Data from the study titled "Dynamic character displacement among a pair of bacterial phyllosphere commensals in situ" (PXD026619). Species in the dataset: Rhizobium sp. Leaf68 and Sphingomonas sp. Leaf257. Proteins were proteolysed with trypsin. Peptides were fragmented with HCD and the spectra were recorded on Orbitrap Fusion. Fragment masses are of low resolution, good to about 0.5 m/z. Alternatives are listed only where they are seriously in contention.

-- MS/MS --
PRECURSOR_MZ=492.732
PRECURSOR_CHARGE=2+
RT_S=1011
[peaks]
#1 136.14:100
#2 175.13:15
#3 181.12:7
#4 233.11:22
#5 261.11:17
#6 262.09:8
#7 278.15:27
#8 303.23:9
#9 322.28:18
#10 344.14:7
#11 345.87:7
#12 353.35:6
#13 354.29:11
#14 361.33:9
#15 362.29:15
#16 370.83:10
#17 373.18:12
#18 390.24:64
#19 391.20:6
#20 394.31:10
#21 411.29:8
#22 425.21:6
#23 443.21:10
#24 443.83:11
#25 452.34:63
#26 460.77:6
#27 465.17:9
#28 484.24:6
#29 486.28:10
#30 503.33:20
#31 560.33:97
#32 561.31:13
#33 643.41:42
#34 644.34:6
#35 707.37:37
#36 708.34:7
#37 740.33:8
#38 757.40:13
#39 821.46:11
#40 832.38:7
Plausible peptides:
#1 YNM[Oxidation]GLSQR (secure)
PTMs: oxidation on M3
Molecular formula: C40H65N13O14S
Monoisotopic mass: 983.4495 Da
Backbone bonds with an ion: 7 of 7
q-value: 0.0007
Observed mass: 983.449 Da
Peak identities:
ion	m/z
y(1)	175.13
b(2)-NH3	261.11
b(2)	278.15
y(2)	303.23
y(6) 2+	354.29
y(3)-NH3	373.18
y(3)	390.24
y(3) M+1	391.20
y(7) 2+	411.29
b(3)	425.21
b(4)-NH3	465.17
y(4)-NH3	486.28
y(4)	503.33
y(5)	560.33
y(5) M+1	561.31
y(6)	707.37
y(6) M+1	708.34
y(7)	821.46